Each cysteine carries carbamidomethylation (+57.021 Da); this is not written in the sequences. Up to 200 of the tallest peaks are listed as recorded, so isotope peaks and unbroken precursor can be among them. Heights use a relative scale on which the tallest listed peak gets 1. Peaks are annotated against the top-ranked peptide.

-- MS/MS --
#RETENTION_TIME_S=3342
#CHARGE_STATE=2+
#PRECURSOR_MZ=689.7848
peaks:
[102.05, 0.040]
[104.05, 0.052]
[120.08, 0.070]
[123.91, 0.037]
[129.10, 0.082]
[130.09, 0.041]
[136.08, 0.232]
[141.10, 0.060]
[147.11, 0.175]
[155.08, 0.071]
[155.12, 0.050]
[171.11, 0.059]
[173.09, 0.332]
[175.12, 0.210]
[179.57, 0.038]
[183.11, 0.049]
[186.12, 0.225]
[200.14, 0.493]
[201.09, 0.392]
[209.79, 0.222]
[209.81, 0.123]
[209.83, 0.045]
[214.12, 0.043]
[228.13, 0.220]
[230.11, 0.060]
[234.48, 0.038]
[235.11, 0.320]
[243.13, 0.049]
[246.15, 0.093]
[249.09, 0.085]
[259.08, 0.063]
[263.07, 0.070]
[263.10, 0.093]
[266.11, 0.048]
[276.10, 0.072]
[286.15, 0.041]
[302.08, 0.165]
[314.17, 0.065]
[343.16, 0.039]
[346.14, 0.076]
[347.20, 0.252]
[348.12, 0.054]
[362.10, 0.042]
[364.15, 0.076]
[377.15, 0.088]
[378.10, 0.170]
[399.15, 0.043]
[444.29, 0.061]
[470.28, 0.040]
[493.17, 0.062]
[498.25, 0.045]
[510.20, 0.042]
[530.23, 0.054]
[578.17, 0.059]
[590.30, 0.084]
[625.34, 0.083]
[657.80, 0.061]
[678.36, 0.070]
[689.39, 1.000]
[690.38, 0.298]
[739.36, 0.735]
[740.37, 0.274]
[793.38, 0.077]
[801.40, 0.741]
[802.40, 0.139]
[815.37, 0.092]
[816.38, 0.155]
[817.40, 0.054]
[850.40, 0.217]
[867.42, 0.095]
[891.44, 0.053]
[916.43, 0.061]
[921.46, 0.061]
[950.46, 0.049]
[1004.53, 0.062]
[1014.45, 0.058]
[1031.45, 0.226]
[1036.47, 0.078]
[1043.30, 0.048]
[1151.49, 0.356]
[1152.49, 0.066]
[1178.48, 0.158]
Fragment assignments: y_1 at 175.12, y_2 at 246.15, y_3 at 347.20, y_5 at 590.30, y_7 at 801.40, y_8 at 916.43, y_9 at 1031.45, y_10 at 1178.48, b_2 at 201.09, b_3 at 348.12, b_5 at 578.17, b_4-CH4SO at 399.15, a_2 at 173.09, int M[Oxidation]DD at 378.10, imm. E at 102.05, imm. M at 104.05, y_7 isotope at 802.40
Putative IDs:
#1 AEM[Oxidation]DDPNGWTAR (0.99)
Modified residues: oxidation on M3
Chemical formula: C56H83N17O22S
Calculated mass: 1377.5619 Da
Matched intensity: 28%
Bond coverage: 8 of 11
Apparently also in the isolation window: DFTM[Oxidation]QPSGSTYK (2+), giving y_1 at 147.11, b_2 at 263.10, b_3 at 364.15, y_4 at 498.25, y_7 at 739.36, y_8 at 867.42, y_9 at 1014.45

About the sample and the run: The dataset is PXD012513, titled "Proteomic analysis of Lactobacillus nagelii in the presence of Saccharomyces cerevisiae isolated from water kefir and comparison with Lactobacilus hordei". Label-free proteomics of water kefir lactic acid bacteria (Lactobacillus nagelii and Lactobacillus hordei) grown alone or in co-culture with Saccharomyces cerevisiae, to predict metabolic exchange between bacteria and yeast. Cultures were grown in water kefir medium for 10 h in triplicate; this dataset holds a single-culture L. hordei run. Sample details: organism: Liquorilactobacillus hordei; strain: TMW 1.1822; material: whole culture cells; treatment: none (single culture); time: 10 hour; medium: water kefir medium. For digestion, trypsin was used. Mass spectrometer: Q Exactive HF. Fragmentation method: HCD.